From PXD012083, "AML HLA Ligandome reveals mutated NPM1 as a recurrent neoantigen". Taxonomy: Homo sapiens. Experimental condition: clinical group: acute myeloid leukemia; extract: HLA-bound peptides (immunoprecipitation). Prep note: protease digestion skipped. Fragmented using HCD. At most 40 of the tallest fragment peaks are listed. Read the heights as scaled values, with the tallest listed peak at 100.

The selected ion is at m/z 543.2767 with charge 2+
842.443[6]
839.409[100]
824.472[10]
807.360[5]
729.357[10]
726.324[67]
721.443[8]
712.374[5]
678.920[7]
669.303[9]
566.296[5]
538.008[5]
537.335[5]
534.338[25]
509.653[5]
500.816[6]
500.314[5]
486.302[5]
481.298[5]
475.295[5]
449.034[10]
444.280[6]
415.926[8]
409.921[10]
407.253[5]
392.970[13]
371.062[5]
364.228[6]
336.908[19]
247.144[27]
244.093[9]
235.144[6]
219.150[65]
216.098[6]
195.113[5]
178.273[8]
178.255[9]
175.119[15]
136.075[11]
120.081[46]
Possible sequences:
* FVIGCYLDR - near certain
Modifications: none | Chemical formula: C50H76N12O13S | Precursor error: +1.2 ppm | Backbone bonds with an ion: 5 of 8 | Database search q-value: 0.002 | From protein: NADH dehydrogenase [ubiquinone] 1 beta subcomplex subunit 1 (NDUFB1, O75438) | Residues: 21-29 | Protein's organism: Homo sapiens
What each peak is: y1 = 175.119, y4 = 566.296, y5 = 669.303, y6 = 726.324, y7 = 839.409, b2 = 247.144, a2 = 219.150, F immonium = 120.081, Y immonium = 136.075